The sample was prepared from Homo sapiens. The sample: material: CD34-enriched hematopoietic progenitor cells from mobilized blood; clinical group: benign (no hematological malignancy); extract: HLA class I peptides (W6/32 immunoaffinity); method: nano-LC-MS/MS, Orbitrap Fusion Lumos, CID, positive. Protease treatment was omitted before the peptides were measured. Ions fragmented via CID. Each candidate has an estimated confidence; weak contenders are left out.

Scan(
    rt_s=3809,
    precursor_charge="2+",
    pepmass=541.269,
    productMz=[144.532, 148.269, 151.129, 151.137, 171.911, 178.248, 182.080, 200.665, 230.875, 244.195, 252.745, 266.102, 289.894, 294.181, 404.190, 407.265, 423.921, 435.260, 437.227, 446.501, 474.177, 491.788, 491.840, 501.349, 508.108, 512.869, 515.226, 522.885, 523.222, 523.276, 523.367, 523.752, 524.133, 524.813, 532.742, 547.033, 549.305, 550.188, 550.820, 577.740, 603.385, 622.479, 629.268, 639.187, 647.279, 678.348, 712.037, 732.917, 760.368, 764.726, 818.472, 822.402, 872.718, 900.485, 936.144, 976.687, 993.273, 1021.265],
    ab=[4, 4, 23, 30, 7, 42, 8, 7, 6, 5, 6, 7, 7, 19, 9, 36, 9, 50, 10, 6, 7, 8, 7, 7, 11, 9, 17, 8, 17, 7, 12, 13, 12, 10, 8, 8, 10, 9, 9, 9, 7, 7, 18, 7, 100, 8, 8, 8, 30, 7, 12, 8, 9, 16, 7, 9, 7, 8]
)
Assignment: [-17.0265]-QPILNEHTF
Estimated confidence: 99%
Mods: cyclisation to pyroglutamate on the N-terminus
Formula: C50H72N12O15
Intensity explained: 40%
Cleavages seen: 5 of 8
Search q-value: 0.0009
Measured neutral mass: 1080.523 Da
Peak labels: 404.190 [y3] | 647.279 [y5] | 760.368 [y6] | 437.227 [y7++] | 435.260 [b4] | 549.305 [b5] | 678.348 [b6] | 515.226 [y4-H2O] | 629.268 [y5-H2O] | 294.181 [a3] | 407.265 [a4]